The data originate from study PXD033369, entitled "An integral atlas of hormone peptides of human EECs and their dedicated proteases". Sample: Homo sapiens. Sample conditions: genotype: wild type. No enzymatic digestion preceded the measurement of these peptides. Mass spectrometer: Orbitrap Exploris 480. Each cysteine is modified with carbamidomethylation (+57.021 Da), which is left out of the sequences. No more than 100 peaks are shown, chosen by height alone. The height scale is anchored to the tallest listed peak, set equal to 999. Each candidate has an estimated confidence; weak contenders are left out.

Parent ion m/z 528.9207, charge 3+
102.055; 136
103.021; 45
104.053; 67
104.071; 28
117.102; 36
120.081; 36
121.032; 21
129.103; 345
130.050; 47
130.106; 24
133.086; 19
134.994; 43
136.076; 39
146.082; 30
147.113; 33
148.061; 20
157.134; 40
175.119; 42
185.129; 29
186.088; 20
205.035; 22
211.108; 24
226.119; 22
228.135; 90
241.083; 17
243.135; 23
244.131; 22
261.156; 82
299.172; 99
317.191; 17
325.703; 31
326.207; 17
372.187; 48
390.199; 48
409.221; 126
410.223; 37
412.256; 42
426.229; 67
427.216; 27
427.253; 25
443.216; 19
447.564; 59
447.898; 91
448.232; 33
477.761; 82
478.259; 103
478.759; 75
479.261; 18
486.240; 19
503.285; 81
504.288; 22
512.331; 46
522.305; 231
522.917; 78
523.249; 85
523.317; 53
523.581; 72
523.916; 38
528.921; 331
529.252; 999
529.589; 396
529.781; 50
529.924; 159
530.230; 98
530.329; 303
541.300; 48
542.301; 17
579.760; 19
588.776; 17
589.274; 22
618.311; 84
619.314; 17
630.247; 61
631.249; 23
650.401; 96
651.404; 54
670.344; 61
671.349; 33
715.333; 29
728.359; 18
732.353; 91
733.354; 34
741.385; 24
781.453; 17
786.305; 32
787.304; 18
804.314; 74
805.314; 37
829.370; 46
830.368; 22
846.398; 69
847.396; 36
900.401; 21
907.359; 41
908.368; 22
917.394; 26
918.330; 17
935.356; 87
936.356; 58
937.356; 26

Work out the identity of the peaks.
a1 = 102.06 | immonium M = 104.05 | immonium F = 120.08 | y1 = 175.12 | y5-NH3^2 = 317.19 | y5^2 = 325.70 | y5^2 M+1 = 326.21 | y3 = 409.22 | y3 M+1 = 410.22 | y7-NH3^2 = 426.23 | y11^3 = 447.56 | y11^3 M+1 = 447.90 | y11^3 M+2 = 448.23 | y8^2 = 478.26 | y8^2 M+1 = 478.76 | y8^2 M+2 = 479.26 | y4 = 522.31 | prec-H2O^3 = 522.92 | prec-NH3^3 = 523.25 | prec-NH3^3 M+1 = 523.58 | prec-NH3^3 M+2 = 523.92 | prec^3 = 528.92 | b10-H2O^2 = 579.76 | b10^2 = 588.78 | b10^2 M+1 = 589.27 | b5 = 630.25 | b5 M+1 = 631.25 | y5 = 650.40 | y5 M+1 = 651.40 | y12^2 = 728.36 | b7-H2O = 786.31 | b7-H2O M+1 = 787.30 | b7 = 804.31 | b7 M+1 = 805.31 | a8 = 907.36 | a8 M+1 = 908.37 | b8-NH3 = 918.33 | b8 = 935.36 | b8 M+1 = 936.36 | b8 M+2 = 937.36

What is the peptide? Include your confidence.
EDNRDSSMKLSFR
How sure: 99%